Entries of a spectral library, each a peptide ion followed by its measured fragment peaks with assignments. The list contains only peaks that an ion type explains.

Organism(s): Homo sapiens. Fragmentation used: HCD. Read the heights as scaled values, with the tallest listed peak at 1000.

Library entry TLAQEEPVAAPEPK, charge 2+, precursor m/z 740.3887
101.071 110 "imm(Q)"
102.055 78 "imm(E)"
129.102 134 "y1-H2O"
130.086 38 "y1-NH3"
141.102 41 "internal AP-CO"
147.113 155 "y1"
169.097 136 "internal AP"
187.144 1000 "a2"
197.128 80 "b2-H2O"
200.103 269 "internal AQ"
215.139 648 "b2"
226.154 82 "y2-H2O"
240.097 35 "internal QE-H2O"
240.134 110 "internal AAP"
241.081 88 "internal EE-H2O"
244.165 473 "y2"
258.107 83 "internal QE"
259.093 46 "internal EE"
268.165 87 "b3-H2O"
286.176 125 "b3"
298.140 36 "internal APE"
329.146 119 "internal AQE"
339.203 43 "internal PVAA"
355.199 26 "y3-H2O"
369.139 37 "internal QEE-H2O"
387.154 38 "internal QEE"
404.731 98 "y8^2"
414.235 74 "b4"
458.187 50 "internal AQEE"
470.261 567 "y4"
526.254 30 "b5-NH3"
541.299 249 "y5"
543.277 29 "b5"
565.297 45 "internal PVAAPE"
588.797 154 "y11-H2O^2"
612.336 314 "y6"
624.806 31 "y12-NH3^2"
654.314 79 "b6-H2O"
711.404 27 "y7"
808.456 995 "y8"
919.480 85 "y9-H2O"
937.492 292 "y9"
1048.527 48 "y10-H2O"
1066.540 455 "y10"
1177.570 117 "y11-NH3"
1265.641 211 "y12"
Confidence: confident, 99%